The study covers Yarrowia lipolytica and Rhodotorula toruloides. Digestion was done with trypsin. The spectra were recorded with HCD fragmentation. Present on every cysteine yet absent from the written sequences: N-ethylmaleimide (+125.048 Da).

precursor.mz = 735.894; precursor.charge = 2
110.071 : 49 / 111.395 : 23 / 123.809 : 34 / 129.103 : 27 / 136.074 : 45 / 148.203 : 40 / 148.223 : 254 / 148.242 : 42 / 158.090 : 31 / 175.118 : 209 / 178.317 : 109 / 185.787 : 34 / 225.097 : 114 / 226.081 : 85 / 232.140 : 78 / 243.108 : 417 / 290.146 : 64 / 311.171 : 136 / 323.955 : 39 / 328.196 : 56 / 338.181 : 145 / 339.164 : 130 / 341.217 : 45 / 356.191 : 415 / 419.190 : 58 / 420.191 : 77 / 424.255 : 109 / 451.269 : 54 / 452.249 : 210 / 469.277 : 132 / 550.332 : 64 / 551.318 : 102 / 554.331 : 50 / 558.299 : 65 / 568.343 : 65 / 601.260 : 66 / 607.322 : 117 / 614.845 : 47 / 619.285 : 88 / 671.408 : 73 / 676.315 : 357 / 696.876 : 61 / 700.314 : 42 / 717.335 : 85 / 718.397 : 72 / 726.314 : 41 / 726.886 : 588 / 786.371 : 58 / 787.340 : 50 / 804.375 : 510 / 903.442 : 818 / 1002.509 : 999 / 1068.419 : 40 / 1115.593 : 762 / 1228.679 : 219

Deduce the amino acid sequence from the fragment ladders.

Precursor: m/z 735.894; charge: 2+; neutral mass: 1469.773 Da.

From a start of water plus a proton (19.018), the y ions read from the C-terminal end:
y1 175.118: +156.100 = R
y2 232.140: +57.022 = G
y? 619.285: +387.145 = a stretch of undetermined residues
y? 676.315: +57.030 = G
y? 804.375: +128.060 = Q
y? 903.442: +99.067 = V
y? 1002.509: +99.067 = V
y? 1115.593: +113.084 = L/I
y? 1228.679: +113.086 = L/I
How far from the last y ion to MH+? 242.10 = a gap that could be N + Q

With a proton (1.007) as the starting point, the b ladder from the N-terminus reads:
b2 243.108: +242.101 = a gap that could be N + Q
b3 356.191: +113.083 = L/I
b4 469.277: +113.086 = L/I
b5 568.343: +99.066 = V

Reading, N- to C-terminus: <242.101>LLVVQG<387.145>GR (unresolved stretches are given as masses). I and L are not distinguished.

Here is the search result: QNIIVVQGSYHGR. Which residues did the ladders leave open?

The gap of 242.101 is QN, calculated 242.102.
The gap of 387.145 is SYH, calculated 387.154.
Whole peptide: calculated 1469.774 Da, measured 1469.773.

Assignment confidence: 0.99
Fragment assignments: imm. H = 110.071, imm. Y = 136.074, y1-NH3 = 158.090, y1 = 175.118, b2-H2O = 225.097, b2-NH3 = 226.081, y2 = 232.140, b2 = 243.108, a3 = 328.196, b3-H2O = 338.181, b3-NH3 = 339.164, internal NII = 341.217, b3 = 356.191, b4-H2O = 451.269, b4-NH3 = 452.249, b4 = 469.277, b5-H2O = 550.332, b5-NH3 = 551.318, y10²⁺ = 558.299, b5 = 568.343, y11²⁺ = 614.845, y5 = 619.285, y6 = 676.315, prec-H2O²⁺ = 726.886, y7-H2O = 786.371, y7-NH3 = 787.340, y7 = 804.375, y8 = 903.442, y9 = 1002.509, y10 = 1115.593, y11 = 1228.679